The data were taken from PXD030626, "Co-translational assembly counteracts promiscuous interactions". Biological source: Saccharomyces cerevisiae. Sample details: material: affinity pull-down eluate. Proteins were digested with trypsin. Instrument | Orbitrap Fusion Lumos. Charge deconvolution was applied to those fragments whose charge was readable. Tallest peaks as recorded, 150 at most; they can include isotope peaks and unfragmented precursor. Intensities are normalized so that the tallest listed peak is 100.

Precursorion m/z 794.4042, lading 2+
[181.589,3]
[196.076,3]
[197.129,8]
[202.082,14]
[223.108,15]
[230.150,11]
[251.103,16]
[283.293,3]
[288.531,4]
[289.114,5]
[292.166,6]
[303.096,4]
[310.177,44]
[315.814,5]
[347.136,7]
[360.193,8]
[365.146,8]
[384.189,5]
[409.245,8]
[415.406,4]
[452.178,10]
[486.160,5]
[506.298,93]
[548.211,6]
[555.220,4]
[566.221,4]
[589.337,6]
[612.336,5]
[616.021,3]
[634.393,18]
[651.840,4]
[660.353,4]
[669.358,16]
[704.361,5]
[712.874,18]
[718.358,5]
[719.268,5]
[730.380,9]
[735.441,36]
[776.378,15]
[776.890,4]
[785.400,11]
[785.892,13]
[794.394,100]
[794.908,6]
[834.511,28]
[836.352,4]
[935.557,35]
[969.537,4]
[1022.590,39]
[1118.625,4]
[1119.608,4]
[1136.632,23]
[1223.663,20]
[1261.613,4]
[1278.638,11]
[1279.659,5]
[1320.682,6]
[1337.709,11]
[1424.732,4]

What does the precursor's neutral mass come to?
Mass (neutral) 1586.794 Da, computed as (m/z − 1.00728) × 2.

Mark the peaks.
310.177 = y2 | 409.245 = y3 | 506.298 = y4 | 634.393 = y5 | 735.441 = y6 | 834.511 = y7 | 935.557 = y8 | 1022.590 = y9 | 1136.632 = y10 | 1223.663 = y11 | 612.336 = y11++ | 1337.709 = y12 | 669.358 = y12++ | 1424.732 = y13 | 712.874 = y13++ | 251.103 = b2 | 365.146 = b3 | 452.178 = b4 | 566.221 = b5 | 1278.638 = b12 | 292.166 = y2-H2O | 1118.625 = y10-H2O | 1119.608 = y10-NH3 | 1320.682 = y12-NH3 | 660.353 = y12-H2O++ | 704.361 = y13-NH3++ | 347.136 = b3-H2O | 548.211 = b5-H2O | 836.352 = b8-NH3 | 1261.613 = b12-NH3 | 223.108 = a2 | 785.400 = precursor-H2O++ | 785.892 = precursor-NH3++ | 197.129 = internal PV | 202.082 = internal SN | 230.150 = internal TK | 289.114 = internal SNS | 360.193 = internal PVY

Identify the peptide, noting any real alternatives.
YSNSNSTVTKPVYK (near certain, 99%)

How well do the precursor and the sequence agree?
The expected m/z is 794.4043, making the error -0.1 ppm.